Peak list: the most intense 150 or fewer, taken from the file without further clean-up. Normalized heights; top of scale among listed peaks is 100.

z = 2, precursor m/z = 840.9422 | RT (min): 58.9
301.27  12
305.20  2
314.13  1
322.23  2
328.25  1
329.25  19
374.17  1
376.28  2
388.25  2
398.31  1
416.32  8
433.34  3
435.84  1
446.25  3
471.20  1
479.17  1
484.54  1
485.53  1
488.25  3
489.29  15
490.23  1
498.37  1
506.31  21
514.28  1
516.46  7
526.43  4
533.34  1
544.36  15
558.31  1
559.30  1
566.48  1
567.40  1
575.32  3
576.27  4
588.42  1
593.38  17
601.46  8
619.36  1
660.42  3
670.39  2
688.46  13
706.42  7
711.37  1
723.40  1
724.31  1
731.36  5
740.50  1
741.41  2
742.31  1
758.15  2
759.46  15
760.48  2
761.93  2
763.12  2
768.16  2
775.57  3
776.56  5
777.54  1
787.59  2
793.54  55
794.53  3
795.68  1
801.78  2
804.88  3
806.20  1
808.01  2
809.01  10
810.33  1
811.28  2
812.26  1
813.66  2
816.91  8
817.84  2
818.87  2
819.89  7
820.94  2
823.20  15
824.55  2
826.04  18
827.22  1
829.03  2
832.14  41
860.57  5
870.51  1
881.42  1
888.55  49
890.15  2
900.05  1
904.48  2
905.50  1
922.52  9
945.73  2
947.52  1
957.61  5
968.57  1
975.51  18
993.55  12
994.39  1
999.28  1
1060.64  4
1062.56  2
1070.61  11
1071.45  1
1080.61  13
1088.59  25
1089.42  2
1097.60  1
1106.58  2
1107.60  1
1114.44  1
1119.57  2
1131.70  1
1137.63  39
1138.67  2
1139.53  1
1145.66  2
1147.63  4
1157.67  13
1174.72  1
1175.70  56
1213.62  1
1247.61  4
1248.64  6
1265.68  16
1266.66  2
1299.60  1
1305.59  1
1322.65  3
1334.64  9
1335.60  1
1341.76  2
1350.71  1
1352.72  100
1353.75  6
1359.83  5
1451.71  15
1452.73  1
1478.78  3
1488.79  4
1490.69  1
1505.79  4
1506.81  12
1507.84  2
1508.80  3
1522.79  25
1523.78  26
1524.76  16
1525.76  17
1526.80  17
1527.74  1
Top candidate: [TMT6plex]-VSQGSAESLSPSFR
Match confidence: confident
Competing matches: none in contention
Formula: C69[13C]4H118N19[15N]O25 | Precursor error: +1.0 ppm | Intensity explained: 70% | Backbone bonds with an ion: 12 of 13 | Protein's organism: Homo sapiens | Neutral mass: 1679.870 Da | Order not shown by the fragments: P11-S12
Ions assigned: y13 (1352.72); b10 (1175.70); y7 (793.54); b7 (888.55); prec-H2O(2+) (832.14); y11 (1137.63); b9 (1088.59); y4 (506.31); b1 (329.25); b8 (975.51); y5 (593.38); y12 (1265.68); y4-NH3 (489.29); b3 (544.36); b6 (759.46); y10 (1080.61); b10-H2O (1157.67); b5 (688.46); a1 (301.27); b13 (1506.81); y9 (993.55); b9-H2O (1070.61); y8 (922.52); y13-H2O (1334.64); b2 (416.32); b4 (601.46); a3 (516.46); y6 (706.42); y12-NH3 (1248.64); y13 iso1 (1353.75); b12 (1359.83); b8-H2O (957.61); y7-NH3 (776.56); a7 (860.57); y5-NH3 (576.27); y12-H2O (1247.61); b13-H2O (1488.79); a9 (1060.64); a10 (1147.63); b3-H2O (526.43); y7 iso1 (794.53); a5 (660.42); a13 (1478.78); y7-H2O (775.57); y5-H2O (575.32); b9 iso1 (1089.42); y11 iso1 (1138.67); y12 iso1 (1266.66); b5-H2O (670.39); b13 iso1 (1507.84); b6 iso1 (760.48); y9 iso1 (994.39); y7-NH3 iso1 (777.54); y13-H2O iso1 (1335.60); b9-H2O iso1 (1071.45); y4-NH3 iso1 (490.23)

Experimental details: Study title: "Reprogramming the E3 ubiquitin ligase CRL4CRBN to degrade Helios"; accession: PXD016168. Taxonomy: Homo sapiens. Conditions of this sample: run type: fraction series; strain: Jurkat; material: cells; health: T-cell acute lymphoblastic leukemia cell line; time: 4 hours; tmt channels: vehicle (DMSO) x3, ALV1 1 µM, ALV2 1 µM; fraction: 8. Digestion: trypsin. Fragmentation: CID; instrument: Orbitrap Fusion Lumos. Fragments were measured at unit resolution, so match them within 0.5 m/z.